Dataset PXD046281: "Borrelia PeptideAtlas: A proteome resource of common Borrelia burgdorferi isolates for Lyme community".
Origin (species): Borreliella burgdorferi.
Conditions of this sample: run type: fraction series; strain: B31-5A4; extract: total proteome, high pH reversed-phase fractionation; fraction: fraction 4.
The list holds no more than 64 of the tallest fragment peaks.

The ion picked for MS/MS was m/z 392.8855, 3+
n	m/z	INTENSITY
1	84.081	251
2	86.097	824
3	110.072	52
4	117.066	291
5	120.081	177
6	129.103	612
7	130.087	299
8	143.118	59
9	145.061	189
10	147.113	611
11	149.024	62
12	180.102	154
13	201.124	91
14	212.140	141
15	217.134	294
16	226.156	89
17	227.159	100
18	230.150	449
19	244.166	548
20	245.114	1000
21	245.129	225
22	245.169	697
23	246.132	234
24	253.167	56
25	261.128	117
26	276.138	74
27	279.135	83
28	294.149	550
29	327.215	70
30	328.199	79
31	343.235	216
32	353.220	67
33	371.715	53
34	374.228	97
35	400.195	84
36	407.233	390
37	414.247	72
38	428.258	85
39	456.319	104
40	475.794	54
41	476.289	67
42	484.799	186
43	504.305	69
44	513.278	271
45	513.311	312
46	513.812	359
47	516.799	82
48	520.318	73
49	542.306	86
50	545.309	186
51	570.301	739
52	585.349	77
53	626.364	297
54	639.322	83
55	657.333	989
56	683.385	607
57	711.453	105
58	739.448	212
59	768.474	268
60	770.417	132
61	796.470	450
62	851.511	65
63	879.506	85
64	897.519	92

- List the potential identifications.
  SGLRAGDIIM(ox)K
Confidence in the match: 99%

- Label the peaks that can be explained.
  147.113 y1 +K, 294.149 y2 +M(ox), 407.233 y3 +I, 520.318 y4 +I, 516.799 y9^2+, 545.309 y10^2+ +G, 145.061 b2 +SG, 414.247 b4 +LR, 542.306 b6 +AG, 657.333 b7 +D, 770.417 b8 +I, 129.103 y1-H2O, 130.087 y1-NH3, 276.138 y2-H2O, 343.235 y3-CH4SO, 456.319 y4-CH4SO, 484.799 y9-CH4SO^2+, 513.311 y10-CH4SO^2+, 639.322 b7-H2O, 117.066 a2, 230.150 a3, 327.215 int GLR, 400.195 int RAGD, 84.081 imm K-NH3, 86.097 imm L/I, 513.812 y10-CH4SO^2+ M+1

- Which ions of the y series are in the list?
  y1, y2, y3, y4, y9 and y10.

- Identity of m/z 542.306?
  Ion: b6. m/z: 542.306. Corresponds to the first 6 residues (SGLRAG), charge 1+.